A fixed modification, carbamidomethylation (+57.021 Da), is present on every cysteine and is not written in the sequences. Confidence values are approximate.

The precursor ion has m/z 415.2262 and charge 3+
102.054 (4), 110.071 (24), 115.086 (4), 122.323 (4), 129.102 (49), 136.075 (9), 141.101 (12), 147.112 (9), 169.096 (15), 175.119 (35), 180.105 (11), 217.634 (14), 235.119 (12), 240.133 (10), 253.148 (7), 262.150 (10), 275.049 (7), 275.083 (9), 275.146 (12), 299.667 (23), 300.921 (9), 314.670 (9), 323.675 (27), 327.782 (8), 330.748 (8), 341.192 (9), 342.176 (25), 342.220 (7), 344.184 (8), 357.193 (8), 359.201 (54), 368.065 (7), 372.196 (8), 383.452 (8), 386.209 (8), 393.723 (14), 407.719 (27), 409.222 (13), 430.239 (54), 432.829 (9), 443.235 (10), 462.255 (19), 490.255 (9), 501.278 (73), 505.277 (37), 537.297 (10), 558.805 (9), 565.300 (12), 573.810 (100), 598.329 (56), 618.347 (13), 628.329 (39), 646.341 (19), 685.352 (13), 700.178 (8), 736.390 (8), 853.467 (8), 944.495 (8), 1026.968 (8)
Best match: PHRAPSPAAPSR
Confidence: 99%
Elemental formula: C53H86N20O15
Calculated mass: 1242.6582 Da
Precursor error: -1.1 ppm
Share of listed intensity explained: 73%
Bonds covered: 10 of 11
Order not fixed by the main ion series: R3-A4
Labelled peaks:
y11++ 573.81
y5 501.28
y6 598.33
y4 430.24
y3 359.20
b6-H2O 628.33
y10++ 505.28
y1 175.12
b6++ 323.68
b8++ 407.72
y3-NH3 342.18
H immonium 110.07
y6++ 299.67
b4 462.26
b6 646.34
int AP 169.10
parent-H2O+++ 409.22
a6 618.35
y7 685.35
y11-NH3++ 565.30
int AP-CO 141.10
b2 235.12
y3++ 180.11
int PAA 240.13
b9++ 443.24
y2 262.15
b6-H2O++ 314.67
y3-H2O 341.19
b7++ 372.20

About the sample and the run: Sample details: run type: standard. Spectra were acquired by HCD fragmentation. Sample: chemically synthesised peptides.